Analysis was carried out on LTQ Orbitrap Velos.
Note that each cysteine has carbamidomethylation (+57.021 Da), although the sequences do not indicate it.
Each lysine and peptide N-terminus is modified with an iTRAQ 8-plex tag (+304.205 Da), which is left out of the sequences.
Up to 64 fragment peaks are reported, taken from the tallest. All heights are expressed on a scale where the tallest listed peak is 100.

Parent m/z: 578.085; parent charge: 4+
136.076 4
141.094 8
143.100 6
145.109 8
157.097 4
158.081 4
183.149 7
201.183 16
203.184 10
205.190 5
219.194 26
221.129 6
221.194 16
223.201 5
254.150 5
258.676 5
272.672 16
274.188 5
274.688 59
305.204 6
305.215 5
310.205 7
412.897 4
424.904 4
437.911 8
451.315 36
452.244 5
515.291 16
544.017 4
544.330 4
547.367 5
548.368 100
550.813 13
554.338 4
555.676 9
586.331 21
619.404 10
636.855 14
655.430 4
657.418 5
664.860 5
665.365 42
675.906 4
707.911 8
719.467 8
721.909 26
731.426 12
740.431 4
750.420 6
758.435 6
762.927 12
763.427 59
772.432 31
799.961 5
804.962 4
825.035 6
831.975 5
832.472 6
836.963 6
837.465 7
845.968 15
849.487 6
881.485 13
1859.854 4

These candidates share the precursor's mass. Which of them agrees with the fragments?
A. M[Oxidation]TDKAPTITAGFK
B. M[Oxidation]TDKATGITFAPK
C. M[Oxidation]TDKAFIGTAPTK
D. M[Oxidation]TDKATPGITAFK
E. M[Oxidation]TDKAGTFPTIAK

B - M[Oxidation]TDKATGITFAPK. Matches among the b and y ions: 5 for A, 14 for B, 4 for C, 5 for D and 5 for E.

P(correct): 99%
Peaks accounted for: 548.37 = y2+ | 763.43 = b9-H2O++ | 274.69 = y2++ | 665.37 = b7++ | 451.32 = y1+ | 772.43 = b9++ | 721.91 = b8++ | 586.33 = b5++ | 845.97 = b10++ | 636.86 = b6++ | 550.81 = b4++ | 881.49 = b11++ | 619.40 = y3+ | 837.47 = b10-H2O++ 13C | 310.21 = y3++ | 836.96 = b10-H2O++ | 305.22 = cleaved tag | 452.24 = b1+